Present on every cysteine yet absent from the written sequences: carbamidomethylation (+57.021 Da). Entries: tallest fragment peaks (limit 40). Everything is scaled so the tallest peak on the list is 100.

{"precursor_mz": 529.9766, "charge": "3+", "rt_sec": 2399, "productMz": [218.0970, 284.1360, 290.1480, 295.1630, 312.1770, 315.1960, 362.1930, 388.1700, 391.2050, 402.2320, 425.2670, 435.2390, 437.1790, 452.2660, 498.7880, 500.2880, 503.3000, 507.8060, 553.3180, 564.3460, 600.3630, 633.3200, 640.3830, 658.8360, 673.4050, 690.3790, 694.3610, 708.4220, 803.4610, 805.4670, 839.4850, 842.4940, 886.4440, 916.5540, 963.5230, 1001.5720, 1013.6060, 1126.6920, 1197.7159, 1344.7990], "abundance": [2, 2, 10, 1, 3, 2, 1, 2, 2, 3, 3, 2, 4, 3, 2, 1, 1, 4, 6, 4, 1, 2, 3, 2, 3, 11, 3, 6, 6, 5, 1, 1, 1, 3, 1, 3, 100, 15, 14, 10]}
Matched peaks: 312.18 is y2 +HR, 425.27 is y3 +L, 553.32 is y4 +Q, 690.38 is y5 +H, 803.46 is y6 +I, 402.23 is y6++, 916.55 is y7 +I, 1013.61 is y8 +P, 1126.69 is y9 +I, 1197.72 is y10 +A, 1344.80 is y11 +F, 708.42 is y12++ +A, 391.21 is b4, 498.79 is y8-NH3++
Peptide call: TAAFAIPIIHQLHR
Confidence: near certain
Calculated mass: 1586.9045 Da; Intensity explained: 73%; Precursor neutral mass: 1586.908 Da; Order not fixed by the main ion series: T1-A2, H13-R14

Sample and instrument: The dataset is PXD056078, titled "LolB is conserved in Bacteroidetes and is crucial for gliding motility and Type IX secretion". Species of origin: Flavobacterium johnsoniae. Enzyme used for proteolysis: trypsin. Acquisition instrument: timsTOF Pro.